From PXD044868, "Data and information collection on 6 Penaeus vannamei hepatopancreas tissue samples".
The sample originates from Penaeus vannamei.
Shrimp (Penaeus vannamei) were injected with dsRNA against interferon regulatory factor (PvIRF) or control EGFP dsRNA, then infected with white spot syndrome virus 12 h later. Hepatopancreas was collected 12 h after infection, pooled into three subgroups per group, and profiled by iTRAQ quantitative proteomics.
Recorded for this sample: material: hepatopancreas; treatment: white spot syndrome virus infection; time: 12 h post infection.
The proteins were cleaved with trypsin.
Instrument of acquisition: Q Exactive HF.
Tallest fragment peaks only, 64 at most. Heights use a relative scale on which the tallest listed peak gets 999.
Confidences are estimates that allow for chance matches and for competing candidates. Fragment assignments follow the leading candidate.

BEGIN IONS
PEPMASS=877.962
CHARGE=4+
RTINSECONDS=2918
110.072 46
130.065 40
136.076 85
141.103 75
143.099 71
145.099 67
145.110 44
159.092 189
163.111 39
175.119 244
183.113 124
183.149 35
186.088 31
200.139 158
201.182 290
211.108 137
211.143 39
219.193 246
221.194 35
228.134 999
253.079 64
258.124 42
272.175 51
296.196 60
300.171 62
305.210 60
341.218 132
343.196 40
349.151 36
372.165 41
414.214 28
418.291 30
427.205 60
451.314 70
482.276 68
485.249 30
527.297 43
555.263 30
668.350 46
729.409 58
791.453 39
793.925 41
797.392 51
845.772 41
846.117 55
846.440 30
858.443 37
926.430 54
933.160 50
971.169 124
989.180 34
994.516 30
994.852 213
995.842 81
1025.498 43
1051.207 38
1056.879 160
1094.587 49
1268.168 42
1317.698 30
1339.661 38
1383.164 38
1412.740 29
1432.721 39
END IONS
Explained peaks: y1 +R (175.12), y3 +HD (427.21), y4 +Q (555.26), y5 +L (668.35), y6 +E (797.39), y7 +E (926.43), y8 +V (1025.50), y9²⁺ +K(itraq8) (729.41), y10²⁺ +E (793.93), y11²⁺ +E (858.44), y15²⁺ (1268.17), y15³⁺ (845.77), y16²⁺ +V (1317.70), y17³⁺ +Y (933.16), y18³⁺ +N (971.17), y19³⁺ +A (994.85), y20³⁺ +W (1056.88), y21³⁺ +I (1094.59), b2 +LN (228.13), b3 +I (341.22), b4 +W (527.30), b2-NH3 (211.11), b18-NH3²⁺ (1412.74), a2 (200.14), int(AN) (186.09), int(WA) (258.12), int(IW-CO) (272.18), int(IW) (300.17), int(ANY) (349.15), int(WAN) (372.17), int(NIW) (414.21), int(NIWA) (485.25), imm(H) (110.07), imm(Y) (136.08), imm(W) (159.09)
Likeliest peptide: LNIWANYVEEEK(itraq8)EEK(itraq8)VEELQHDR, firm, 99%
Modifications: an iTRAQ 8-plex tag on K12 and an iTRAQ 8-plex tag on K15 | Monoisotopic mass: 3507.8095 Da | Matched intensity: 65% | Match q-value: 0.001 | Source protein: Staphylococcal nuclease domain-containing protein 1 (C7M84_008091, A0A423TAD8) | Protein positions: 975-997 | Protein's organism: Penaeus vannamei